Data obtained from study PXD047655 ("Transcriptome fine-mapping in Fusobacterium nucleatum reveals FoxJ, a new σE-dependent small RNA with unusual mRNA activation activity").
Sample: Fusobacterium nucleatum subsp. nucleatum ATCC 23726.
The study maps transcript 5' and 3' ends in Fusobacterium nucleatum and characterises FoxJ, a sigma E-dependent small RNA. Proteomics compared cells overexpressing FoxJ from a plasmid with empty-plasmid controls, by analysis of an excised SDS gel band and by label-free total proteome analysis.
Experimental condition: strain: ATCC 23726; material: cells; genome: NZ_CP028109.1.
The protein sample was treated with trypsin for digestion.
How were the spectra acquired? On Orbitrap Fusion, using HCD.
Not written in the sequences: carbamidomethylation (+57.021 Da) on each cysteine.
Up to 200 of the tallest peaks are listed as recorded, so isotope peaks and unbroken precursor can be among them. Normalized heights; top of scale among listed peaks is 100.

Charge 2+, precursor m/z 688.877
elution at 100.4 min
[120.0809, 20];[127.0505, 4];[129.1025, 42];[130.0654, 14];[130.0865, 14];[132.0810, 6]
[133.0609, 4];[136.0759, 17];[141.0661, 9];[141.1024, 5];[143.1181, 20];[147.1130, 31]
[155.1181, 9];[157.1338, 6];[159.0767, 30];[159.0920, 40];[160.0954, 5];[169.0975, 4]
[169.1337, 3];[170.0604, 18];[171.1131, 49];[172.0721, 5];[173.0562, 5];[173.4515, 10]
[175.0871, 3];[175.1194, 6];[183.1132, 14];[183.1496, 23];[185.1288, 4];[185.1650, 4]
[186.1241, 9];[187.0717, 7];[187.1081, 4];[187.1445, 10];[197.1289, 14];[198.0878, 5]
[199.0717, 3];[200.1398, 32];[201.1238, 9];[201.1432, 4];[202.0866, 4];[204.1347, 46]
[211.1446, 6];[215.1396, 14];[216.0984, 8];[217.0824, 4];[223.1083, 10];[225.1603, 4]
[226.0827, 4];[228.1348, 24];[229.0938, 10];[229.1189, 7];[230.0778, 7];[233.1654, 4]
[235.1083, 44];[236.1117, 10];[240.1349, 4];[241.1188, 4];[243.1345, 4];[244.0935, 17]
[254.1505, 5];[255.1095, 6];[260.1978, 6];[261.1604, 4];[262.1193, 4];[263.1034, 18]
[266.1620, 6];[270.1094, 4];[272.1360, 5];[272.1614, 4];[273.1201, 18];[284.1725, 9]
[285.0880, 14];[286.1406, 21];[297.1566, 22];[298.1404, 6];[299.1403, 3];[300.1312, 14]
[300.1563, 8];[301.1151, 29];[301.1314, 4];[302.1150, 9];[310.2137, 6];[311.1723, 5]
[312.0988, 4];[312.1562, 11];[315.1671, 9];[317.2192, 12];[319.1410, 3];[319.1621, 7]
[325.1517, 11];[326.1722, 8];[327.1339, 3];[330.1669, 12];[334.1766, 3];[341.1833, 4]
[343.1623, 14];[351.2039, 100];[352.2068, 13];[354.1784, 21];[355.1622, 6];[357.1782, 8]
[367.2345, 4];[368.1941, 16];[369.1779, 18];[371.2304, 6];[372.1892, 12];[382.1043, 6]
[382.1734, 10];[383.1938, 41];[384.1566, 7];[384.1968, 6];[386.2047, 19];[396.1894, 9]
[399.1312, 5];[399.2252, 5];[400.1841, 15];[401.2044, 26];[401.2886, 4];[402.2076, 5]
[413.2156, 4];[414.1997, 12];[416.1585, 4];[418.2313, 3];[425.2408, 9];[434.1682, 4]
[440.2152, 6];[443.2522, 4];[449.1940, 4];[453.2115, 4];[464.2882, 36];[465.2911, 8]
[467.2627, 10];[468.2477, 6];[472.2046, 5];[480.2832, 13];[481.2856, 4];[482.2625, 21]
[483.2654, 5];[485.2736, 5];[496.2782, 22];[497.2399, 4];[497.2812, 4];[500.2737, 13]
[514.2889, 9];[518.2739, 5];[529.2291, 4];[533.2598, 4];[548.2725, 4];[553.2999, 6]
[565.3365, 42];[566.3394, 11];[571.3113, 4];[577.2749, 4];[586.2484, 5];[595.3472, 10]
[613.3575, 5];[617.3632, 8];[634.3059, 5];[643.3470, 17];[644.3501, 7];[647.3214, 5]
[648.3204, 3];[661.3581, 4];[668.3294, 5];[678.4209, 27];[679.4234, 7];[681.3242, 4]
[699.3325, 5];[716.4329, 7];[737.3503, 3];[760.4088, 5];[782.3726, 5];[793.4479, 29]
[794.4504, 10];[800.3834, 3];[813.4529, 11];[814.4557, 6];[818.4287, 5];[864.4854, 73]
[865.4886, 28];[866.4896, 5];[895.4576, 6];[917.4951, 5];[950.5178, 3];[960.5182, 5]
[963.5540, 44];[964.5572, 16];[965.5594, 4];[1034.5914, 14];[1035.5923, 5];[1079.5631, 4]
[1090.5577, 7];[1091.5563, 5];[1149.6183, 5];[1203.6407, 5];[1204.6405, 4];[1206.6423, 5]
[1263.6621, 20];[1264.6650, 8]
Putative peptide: IGGN[+0.9840]AVADITIFGK
Confidence in the match: very strong, 98%
Mods: deamidation on N4
Molecular formula: C62H101N15O20
Calculated mass: 1375.7347 Da
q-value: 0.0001
Source protein: Urocanate reductase (HMPREF0397_1462, D5RE27)
Location: 550-563
Taxon: Fusobacterium nucleatum
Observed mass: 1375.739 Da
Order taken from the database: none
What each peak is: y1 = 147.1130 | y2 = 204.1347 | y3 = 351.2039 | y4 = 464.2882 | y5 = 565.3365 | y6 = 678.4209 | y7 = 793.4479 | y8 = 864.4854 | y9 = 963.5540 | y10 = 1034.5914 | y11 = 1149.6183 | y12 = 1206.6423 | y13 = 1263.6621 | b2 = 171.1131 | b3 = 228.1348 | b4 = 343.1623 | b5 = 414.1997 | b8 = 699.3325 | y1-H2O = 129.1025 | y1-NH3 = 130.0865 | y2-H2O = 186.1241 | y2-NH3 = 187.1081 | y3-NH3 = 334.1766 | b4-H2O = 325.1517 | b5-H2O = 396.1894 | b8-H2O = 681.3242 | b10-H2O = 895.4576 | a2 = 143.1181 | a3 = 200.1398 | a4 = 315.1671 | a5 = 386.2047 | int. GGN[+0.9840] = 230.0778 | int. GN[+0.9840]A = 244.0935 | int. N[+0.9840]AV = 286.1406 | int. ADI = 300.1563 | int. GGN[+0.9840]A = 301.1151 | int. DIT-H2O = 312.1562 | int. DIT = 330.1669 | int. N[+0.9840]AVA = 357.1782 | int. VADI = 399.2252 | int. ADIT = 401.2044 | int. DITI = 443.2522 | imm F = 120.0809 | a3 isotope = 201.1432 | int. GGN[+0.9840]A isotope = 302.1150 | y3 isotope = 352.2068 | int. ADIT isotope = 402.2076 | y4 isotope = 465.2911 | y5 isotope = 566.3394 | y6 isotope = 679.4234 | y7 isotope = 794.4504 | y8 isotope = 865.4886 | y8 2nd isotope = 866.4896 | y9 isotope = 964.5572 | y9 2nd isotope = 965.5594 | y10 isotope = 1035.5923 | y13 isotope = 1264.6650